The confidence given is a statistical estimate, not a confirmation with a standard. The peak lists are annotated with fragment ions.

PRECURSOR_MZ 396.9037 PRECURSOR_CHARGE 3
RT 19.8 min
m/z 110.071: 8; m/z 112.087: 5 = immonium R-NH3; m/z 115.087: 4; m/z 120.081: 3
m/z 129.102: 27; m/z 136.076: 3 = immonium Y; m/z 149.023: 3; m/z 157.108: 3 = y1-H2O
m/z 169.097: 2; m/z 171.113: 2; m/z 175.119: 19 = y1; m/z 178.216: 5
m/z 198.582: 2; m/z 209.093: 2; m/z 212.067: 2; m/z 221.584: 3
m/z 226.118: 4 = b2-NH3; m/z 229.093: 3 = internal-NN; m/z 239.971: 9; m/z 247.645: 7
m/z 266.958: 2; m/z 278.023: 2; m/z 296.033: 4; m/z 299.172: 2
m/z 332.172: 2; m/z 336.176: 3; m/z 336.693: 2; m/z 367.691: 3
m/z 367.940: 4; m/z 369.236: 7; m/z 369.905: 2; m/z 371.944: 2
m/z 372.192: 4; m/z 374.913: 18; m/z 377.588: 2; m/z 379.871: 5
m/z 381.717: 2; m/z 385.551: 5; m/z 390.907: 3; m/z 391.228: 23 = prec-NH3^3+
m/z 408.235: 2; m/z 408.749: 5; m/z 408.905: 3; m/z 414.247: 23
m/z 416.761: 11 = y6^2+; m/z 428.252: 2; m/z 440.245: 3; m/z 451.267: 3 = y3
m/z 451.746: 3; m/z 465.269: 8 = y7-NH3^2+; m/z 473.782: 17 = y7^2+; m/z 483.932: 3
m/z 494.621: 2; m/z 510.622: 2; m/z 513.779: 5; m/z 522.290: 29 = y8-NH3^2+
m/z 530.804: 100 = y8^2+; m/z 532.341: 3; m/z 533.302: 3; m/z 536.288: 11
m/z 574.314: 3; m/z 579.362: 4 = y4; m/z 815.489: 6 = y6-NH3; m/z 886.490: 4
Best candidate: KNNPRKYLR - 99%
PTMs: none
Theoretical neutral mass: 1187.6887 Da
Cleavages seen: 6 of 8
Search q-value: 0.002
Precursor neutral mass: 1187.689 Da

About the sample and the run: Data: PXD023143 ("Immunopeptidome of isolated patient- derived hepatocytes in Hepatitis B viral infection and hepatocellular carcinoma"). The sample analysed here came from Homo sapiens. Sample details: extract: HLA-I bound peptides (immunoprecipitation). Protease treatment was omitted before the peptides were measured. Instrument and fragmentation method: Orbitrap Fusion Lumos, HCD.